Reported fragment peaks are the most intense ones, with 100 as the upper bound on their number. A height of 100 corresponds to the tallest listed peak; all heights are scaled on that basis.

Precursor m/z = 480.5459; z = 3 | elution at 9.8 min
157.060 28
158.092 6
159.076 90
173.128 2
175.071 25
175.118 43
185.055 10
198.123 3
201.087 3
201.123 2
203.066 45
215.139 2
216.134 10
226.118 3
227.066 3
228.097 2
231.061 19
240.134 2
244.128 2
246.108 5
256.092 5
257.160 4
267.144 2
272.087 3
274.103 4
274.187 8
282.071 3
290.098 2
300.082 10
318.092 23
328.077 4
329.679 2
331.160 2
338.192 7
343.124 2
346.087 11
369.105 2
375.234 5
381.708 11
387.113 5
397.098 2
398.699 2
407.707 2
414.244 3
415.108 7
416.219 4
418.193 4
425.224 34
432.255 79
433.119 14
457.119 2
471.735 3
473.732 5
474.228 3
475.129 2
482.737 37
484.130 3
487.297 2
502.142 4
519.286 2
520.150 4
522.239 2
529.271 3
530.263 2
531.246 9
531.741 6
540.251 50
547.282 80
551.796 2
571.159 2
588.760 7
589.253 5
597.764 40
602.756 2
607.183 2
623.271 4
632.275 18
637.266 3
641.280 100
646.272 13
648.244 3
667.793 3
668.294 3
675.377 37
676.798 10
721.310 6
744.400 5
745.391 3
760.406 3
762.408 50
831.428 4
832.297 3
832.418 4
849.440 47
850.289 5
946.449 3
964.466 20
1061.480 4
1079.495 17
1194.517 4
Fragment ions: y_1+ (175.118); y_2+ (274.187); y_3+ (375.234); y_4+ (432.255); y_5+ (547.282); y_6+ (675.377); y_6++ (338.192); y_7+ (762.408); y_7++ (381.708); y_8+ (849.440); y_8++ (425.224); y_9+ (964.466); y_9++ (482.737); y_10+ (1079.495); y_10++ (540.251); y_11+ (1194.517); y_11++ (597.764); y_12++ (641.280); y_13++ (676.798); b_2+ (159.076); b_3+ (246.108); y_1-NH3+ (158.092); y_2-NH3+ (257.160); y_4-H2O+ (414.244); y_5-H2O+ (529.271); y_6-NH3++ (329.679); y_7-H2O+ (744.400); y_8-H2O+ (831.428); y_8-NH3+ (832.418); y_8-H2O++ (416.219); y_9-H2O+ (946.449); y_9-H2O++ (473.732); y_9-NH3++ (474.228); y_10-H2O+ (1061.480); y_10-H2O++ (531.246); y_10-NH3++ (531.741); y_11-H2O++ (588.760); y_11-NH3++ (589.253); y_12-H2O++ (632.275); y_13-H2O++ (667.793); b_3-H2O+ (228.097); b_4-H2O+ (343.124); SS-H2O internal (157.060); TV-CO internal (173.128); SS internal (175.071); SD-H2O internal (185.055); SK-H2O internal (198.123); TV internal (201.123); SD internal (203.066); SK internal (216.134); DD internal (231.061); KD internal (244.128); ASD-H2O internal (256.092); DSS-H2O internal (272.087); ASD internal (274.103); DSS internal (290.098); SDD-H2O internal (300.082); SDD internal (318.092); SKD internal (331.160); DDD internal (346.087); DSSK internal (418.193); SDDD internal (433.119); y_13-H2O++ 13C (668.294)
Candidate peptides:
- SASDDDSSKDGTVR (0.99)
Theoretical neutral mass: 1438.6172 Da
Share of listed intensity explained: 90%
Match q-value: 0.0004
Protein match: Neurofilament protein (NF220, Q25388)
Protein positions: 475-488
Measured neutral mass: 1438.616 Da
Order taken from the database: none

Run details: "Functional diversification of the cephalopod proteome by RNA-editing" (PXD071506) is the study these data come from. The study's record names Homo sapiens and Doryteuthis pealeii. Enzyme used for proteolysis: trypsin. Fragmentation was carried out by HCD, with Orbitrap Exploris 480 as the instrument.